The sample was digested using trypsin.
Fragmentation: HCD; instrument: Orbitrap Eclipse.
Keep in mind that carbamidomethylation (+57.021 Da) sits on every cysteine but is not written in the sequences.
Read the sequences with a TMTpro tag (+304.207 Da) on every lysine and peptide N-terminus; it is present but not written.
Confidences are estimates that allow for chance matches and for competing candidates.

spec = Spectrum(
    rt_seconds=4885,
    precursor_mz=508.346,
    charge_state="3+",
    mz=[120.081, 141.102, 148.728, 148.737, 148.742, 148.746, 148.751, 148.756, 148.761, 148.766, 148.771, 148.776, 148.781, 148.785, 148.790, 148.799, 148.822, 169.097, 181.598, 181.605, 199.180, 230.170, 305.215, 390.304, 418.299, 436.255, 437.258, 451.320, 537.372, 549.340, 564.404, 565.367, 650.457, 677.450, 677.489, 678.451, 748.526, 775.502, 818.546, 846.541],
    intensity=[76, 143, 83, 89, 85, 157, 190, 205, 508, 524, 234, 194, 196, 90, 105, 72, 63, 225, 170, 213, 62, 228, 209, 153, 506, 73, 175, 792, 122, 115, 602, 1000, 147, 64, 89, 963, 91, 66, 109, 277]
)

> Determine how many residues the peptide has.
8 amino acid residues.

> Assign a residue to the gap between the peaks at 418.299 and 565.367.
Spacing 147.068 -> phenylalanine (F), residue mass 147.068.

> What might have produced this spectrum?
LFLPAILK
Est. probability: 99%
Alternatives: none

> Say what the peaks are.
120.081: immonium F; 141.102: int(PA-28); 169.097: int(PA); 305.215: intact tag; 390.304: a1; 418.299: b1; 451.320: y1; 537.372: a2; 564.404: y2; 565.367: b2; 650.457: a3; 677.489: y3; 678.451: b3; 748.526: y4; 775.502: b4; 818.546: a5; 846.541: b5